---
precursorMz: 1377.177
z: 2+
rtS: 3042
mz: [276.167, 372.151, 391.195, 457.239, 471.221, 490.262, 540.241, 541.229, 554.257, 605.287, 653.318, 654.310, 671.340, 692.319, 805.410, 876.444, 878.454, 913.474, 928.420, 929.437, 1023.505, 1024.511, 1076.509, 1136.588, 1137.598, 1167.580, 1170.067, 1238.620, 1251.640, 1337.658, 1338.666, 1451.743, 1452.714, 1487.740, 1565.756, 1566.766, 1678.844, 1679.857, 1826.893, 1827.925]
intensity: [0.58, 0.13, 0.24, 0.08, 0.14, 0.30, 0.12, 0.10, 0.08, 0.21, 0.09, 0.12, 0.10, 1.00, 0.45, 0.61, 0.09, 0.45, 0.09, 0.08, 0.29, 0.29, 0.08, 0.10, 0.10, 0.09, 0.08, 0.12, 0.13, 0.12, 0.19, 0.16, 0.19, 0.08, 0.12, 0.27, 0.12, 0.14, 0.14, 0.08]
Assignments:
y(2): 276.167
y(3): 391.195
y(4): 490.262
y(5): 605.287
y(6): 692.319
y(7): 805.410
y(8): 876.444
y(9): 1023.505
y(10): 1136.588
y(12): 1337.658
y(14): 1565.756
y(15): 1678.844
y(16)²⁺: 913.474
b(5): 471.221
b(7): 671.340
b(9): 928.420
b(6)-H2O: 540.241
b(6)-NH3: 541.229
b(7)-H2O: 653.318
b(7)-NH3: 654.310
internal-DANA: 372.151
y(9) 13C: 1024.511
y(10) 13C: 1137.598
y(12) 13C: 1338.666
y(15) 13C: 1679.857
Candidate sequences:
1. VDANASLQEFLNNSNLFAISDVDTR [confident, 99%]
Mods: none; Monoisotopic mass: 2752.3304 Da; Bonds covered: 15 of 24; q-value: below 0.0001; Protein: Carbamoyl phosphate synthase small chain (carA, F0RF20); Protein positions: 97-121; Protein's organism: Cellulophaga lytica; Precursor neutral mass: 2752.339 Da

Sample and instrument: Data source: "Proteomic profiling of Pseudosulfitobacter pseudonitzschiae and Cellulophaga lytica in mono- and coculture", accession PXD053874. The study's record names Cellulophaga lytica and Pseudosulfitobacter pseudonitzschiae. The sample: material: cells from agar colonies; medium: RMAR agar (1.2% agar). Digestion of the proteins employed trypsin. Fragmentation was carried out by HCD, with Orbitrap Exploris 480 as the instrument.